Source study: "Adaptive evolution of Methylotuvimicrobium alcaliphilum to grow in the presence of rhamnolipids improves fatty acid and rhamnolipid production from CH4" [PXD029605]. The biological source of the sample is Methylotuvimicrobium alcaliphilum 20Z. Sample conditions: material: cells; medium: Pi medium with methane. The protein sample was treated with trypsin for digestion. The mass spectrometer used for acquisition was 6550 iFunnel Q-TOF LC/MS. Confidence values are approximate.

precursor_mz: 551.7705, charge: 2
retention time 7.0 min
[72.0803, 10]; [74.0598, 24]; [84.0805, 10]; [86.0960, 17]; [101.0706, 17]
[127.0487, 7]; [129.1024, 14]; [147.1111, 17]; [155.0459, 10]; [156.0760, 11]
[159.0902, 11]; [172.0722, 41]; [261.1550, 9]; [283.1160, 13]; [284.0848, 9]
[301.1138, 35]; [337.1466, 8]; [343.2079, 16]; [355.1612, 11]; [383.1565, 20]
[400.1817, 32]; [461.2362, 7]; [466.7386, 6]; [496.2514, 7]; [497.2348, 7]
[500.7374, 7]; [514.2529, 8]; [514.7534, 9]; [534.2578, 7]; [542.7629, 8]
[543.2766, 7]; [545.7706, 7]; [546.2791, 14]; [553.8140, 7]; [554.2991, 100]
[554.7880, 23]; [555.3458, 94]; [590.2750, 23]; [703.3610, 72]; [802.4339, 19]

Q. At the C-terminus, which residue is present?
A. Lysine (K)

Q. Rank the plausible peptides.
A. GNEVIEDAQK
Match probability: 99%

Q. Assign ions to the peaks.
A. 72.08 = immonium V, 84.08 = immonium K-17, 86.10 = immonium L/I, 101.07 = immonium Q, 129.10 = y1-18, 147.11 = y1, 155.05 = b2-17, 172.07 = b2, 284.08 = b3-17, 301.11 = b3, 383.16 = b4-17, 400.18 = b4, 461.24 = y4, 514.25 = y9-18^2+, 514.75 = y9-17^2+, 542.76 = precursor-18^2+, 590.28 = y5, 703.36 = y6, 802.43 = y7

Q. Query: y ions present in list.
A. y1, y4, y5, y6 and y7.

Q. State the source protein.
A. Lipoprotein (MEALZ_0305, G4SWT9), residues 70 to 79.

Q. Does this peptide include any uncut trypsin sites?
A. Missed cleavages: none.